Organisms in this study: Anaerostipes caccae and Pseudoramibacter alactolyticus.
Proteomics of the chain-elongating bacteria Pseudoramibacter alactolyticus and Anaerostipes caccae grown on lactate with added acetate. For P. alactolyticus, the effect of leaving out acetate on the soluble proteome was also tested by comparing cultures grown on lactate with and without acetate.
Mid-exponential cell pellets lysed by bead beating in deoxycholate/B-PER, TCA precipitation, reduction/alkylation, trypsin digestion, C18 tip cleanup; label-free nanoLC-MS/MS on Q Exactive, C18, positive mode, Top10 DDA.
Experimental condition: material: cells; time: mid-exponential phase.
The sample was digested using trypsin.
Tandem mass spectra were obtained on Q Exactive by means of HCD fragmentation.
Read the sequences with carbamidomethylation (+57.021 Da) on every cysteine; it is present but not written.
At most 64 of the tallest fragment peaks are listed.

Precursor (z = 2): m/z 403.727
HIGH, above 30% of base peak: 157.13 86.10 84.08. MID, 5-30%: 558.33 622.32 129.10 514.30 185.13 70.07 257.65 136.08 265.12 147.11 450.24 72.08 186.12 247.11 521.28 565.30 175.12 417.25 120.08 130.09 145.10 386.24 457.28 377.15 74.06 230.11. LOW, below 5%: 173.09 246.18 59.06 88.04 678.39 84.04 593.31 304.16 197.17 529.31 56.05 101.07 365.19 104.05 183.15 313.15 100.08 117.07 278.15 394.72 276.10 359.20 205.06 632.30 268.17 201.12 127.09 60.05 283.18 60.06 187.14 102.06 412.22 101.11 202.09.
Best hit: AITAGM(+15.99)VK
Match confidence: 0.99
PTMs: oxidation on M6; Molecular formula: C34H63N9O11S; Monoisotopic mass: 805.4368 Da; Backbone bonds with an ion: 5 of 7; Precursor neutral mass: 805.439 Da; Stretches of unproven order: A1-I2, G5-M6
Assigned peaks:
72.08  imm V
74.06  imm T
84.08  imm K-NH3
86.10  imm L/I
101.11  imm K
104.05  imm M
129.10  y1-H2O
130.09  y1-NH3
145.10  int TA-CO
147.11  y1
157.13  a2
173.09  int TA
185.13  b2
205.06  int GM(+15.99)
230.11  int TAG
246.18  y2
268.17  b3-H2O
276.10  int AGM(+15.99)
359.20  y7-H2O 2+
377.15  int TAGM(+15.99)
386.24  y4-CH4SO
394.72  precursor-H2O 2+
450.24  y4
457.28  y5-CH4SO
521.28  y5
558.33  y6-CH4SO
622.32  y6